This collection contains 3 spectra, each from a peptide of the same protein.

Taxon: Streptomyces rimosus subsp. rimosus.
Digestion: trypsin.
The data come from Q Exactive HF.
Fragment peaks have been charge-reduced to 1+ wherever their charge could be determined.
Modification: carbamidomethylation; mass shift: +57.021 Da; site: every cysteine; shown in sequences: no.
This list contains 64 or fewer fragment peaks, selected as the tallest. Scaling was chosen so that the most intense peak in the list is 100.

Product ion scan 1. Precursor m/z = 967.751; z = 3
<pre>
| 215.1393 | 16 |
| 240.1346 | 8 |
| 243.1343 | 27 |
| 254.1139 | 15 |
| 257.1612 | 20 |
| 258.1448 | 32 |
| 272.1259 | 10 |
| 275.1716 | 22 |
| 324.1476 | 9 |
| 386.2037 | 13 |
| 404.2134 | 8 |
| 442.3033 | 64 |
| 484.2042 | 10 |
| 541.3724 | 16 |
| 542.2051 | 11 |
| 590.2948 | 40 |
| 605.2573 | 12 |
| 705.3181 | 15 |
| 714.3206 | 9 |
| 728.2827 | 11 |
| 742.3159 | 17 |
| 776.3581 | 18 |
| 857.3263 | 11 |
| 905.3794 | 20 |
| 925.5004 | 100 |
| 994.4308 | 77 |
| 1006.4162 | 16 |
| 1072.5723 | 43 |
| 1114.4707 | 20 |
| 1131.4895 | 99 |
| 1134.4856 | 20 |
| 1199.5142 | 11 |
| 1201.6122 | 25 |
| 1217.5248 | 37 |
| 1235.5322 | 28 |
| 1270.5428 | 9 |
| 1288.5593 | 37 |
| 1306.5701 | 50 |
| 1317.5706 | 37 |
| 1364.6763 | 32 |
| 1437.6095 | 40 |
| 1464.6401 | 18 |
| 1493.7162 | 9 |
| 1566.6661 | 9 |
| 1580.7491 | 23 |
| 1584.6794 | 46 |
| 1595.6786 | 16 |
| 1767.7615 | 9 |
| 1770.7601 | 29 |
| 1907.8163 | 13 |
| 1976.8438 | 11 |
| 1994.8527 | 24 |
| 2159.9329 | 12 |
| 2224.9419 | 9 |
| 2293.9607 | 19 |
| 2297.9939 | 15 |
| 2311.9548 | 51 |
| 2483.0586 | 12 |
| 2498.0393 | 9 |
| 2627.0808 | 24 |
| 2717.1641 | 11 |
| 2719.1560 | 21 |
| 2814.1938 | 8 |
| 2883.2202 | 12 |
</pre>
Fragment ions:
  275.1716 y2
  404.2134 y3
  590.2948 y4
  705.3181 y5
  776.3581 y6
  994.4308 y8
  1131.4895 y9
  1317.5706 y10
  1464.6401 y11
  1595.6786 y12
  1767.7615 y14
  2159.9329 y17
  2483.0586 y20
  2717.1641 y22
  2814.1938 y23
  272.1259 b3
  605.2573 b6
  742.3159 b7
  905.3794 b8
  1134.4856 b10
  1235.5322 b11
  1306.5701 b12
  1437.6095 b13
  1584.6794 b14
  1770.7601 b15
  1907.8163 b16
  1994.8527 b17
  2311.9548 b20
  2498.0393 b21
  2627.0808 b22
  257.1612 y2-H2O
  258.1448 y2-NH3
  386.2037 y3-H2O
  1114.4707 y9-NH3
  254.1139 b3-H2O
  1217.5248 b11-H2O
  1288.5593 b12-H2O
  1566.6661 b14-H2O
  1976.8438 b17-H2O
  2293.9607 b20-H2O
  714.3206 a7
  324.1476 internal WH
Peptide: SPSFADHYTQTAMFWHSMADWEQK
Match confidence: 99%

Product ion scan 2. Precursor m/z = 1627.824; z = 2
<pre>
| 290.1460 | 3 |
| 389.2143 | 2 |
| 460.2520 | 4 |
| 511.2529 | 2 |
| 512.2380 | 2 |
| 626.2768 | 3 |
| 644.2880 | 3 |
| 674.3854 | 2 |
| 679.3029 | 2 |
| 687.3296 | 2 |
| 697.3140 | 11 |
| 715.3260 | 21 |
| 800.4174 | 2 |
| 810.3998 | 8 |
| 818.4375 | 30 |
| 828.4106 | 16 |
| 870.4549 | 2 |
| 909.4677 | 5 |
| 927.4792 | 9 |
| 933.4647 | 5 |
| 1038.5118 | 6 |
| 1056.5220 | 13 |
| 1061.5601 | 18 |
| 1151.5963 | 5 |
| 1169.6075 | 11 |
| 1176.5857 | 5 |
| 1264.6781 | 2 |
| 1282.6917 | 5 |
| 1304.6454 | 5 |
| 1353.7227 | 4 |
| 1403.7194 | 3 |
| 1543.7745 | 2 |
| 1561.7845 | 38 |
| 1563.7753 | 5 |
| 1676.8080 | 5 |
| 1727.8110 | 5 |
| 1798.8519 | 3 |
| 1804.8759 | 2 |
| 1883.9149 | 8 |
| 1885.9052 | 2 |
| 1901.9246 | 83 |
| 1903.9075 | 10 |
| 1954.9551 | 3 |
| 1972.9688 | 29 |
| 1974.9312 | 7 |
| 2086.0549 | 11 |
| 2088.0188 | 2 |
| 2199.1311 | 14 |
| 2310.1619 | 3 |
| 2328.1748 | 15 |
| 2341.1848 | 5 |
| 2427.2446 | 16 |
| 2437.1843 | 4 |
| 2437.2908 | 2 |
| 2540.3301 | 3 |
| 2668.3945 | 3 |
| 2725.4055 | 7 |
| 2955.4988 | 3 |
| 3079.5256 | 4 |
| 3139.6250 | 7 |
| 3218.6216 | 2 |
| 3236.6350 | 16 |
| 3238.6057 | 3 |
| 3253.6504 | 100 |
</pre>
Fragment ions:
  290.1460 y2
  389.2143 y3
  460.2520 y4
  674.3854 y6
  818.4375 y8
  933.4647 y9
  1061.5601 y10
  1176.5857 y11
  1304.6454 y12
  1403.7194 y13
  1561.7845 y15
  1676.8080 y16
  1804.8759 y17
  1901.9246 y18
  1972.9688 y19
  2086.0549 y20
  2199.1311 y21
  2328.1748 y22
  2427.2446 y23
  2540.3301 y24
  2668.3945 y26
  2725.4055 y27
  2955.4988 y29
  3139.6250 y31
  644.2880 b7
  715.3260 b8
  828.4106 b9
  927.4792 b10
  1056.5220 b11
  1169.6075 b12
  1282.6917 b13
  1353.7227 b14
  1543.7745 y15-H2O
  1883.9149 y18-H2O
  1954.9551 y19-H2O
  2310.1619 y22-H2O
  512.2380 b5-H2O
  626.2768 b7-H2O
  697.3140 b8-H2O
  810.3998 b9-H2O
  909.4677 b10-H2O
  1038.5118 b11-H2O
  1151.5963 b12-H2O
  1264.6781 b13-H2O
  687.3296 a8
  800.4174 a9
Peptide: DALTEGGAIVELIAPQDGTVQDKDGSTLAVDR
Match confidence: 99%

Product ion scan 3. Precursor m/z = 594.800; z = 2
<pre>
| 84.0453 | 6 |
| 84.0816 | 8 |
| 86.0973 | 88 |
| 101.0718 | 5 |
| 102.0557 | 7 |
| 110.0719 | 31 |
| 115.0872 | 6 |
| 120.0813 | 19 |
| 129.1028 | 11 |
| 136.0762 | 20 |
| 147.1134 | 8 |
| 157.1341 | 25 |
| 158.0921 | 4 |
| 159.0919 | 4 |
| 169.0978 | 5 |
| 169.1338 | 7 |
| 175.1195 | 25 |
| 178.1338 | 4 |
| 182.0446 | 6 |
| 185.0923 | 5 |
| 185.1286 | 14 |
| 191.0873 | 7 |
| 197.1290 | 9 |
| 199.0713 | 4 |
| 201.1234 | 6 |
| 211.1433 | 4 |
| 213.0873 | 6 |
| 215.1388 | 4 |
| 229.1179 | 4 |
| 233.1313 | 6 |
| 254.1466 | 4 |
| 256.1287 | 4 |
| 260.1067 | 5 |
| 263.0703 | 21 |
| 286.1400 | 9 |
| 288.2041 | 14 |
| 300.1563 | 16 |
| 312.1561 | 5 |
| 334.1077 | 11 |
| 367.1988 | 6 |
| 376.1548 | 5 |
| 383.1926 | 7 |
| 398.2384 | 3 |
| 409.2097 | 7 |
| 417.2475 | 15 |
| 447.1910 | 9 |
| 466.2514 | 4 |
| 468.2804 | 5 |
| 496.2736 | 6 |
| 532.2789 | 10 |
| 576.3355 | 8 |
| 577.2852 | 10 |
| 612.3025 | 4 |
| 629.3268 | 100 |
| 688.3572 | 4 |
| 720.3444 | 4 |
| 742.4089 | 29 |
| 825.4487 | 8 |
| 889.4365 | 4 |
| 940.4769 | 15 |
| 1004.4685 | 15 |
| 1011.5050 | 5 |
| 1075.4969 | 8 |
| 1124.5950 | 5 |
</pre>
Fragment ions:
  175.1195 y1
  288.2041 y2
  417.2475 y3
  532.2789 y4
  629.3268 y5
  742.4089 y6
  889.4365 y7
  1004.4685 y8
  1075.4969 y9
  185.1286 b2
  300.1563 b3
  447.1910 b4
  158.0921 y1-NH3
  612.3025 y5-NH3
  825.4487 y7-CH4SO
  940.4769 y8-CH4SO
  1011.5050 y9-CH4SO
  383.1926 b4-CH4SO
  496.2736 b5-CH4SO
  157.1341 a2
  185.0923 internal PD-CO
  211.1433 internal LP
  213.0873 internal PD
  263.0703 internal DM[Oxidation]
  334.1077 internal ADM[Oxidation]
  376.1548 internal DM[Oxidation]L
  84.0453 immonium E-H2O
  86.0973 immonium L/I
  102.0557 immonium E
Peptide: LADM[Oxidation]LPDELR
Match confidence: 99%

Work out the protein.
Catalase (katE, A0ABY3ZCM1).

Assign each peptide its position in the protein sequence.
SPSFADHYTQTAMFWHSMADWEQK (437-460), DALTEGGAIVELIAPQDGTVQDKDGSTLAVDR (555-586), LADMLPDELR (641-650).

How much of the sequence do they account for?
That is 66 of 699 residues, so 9%.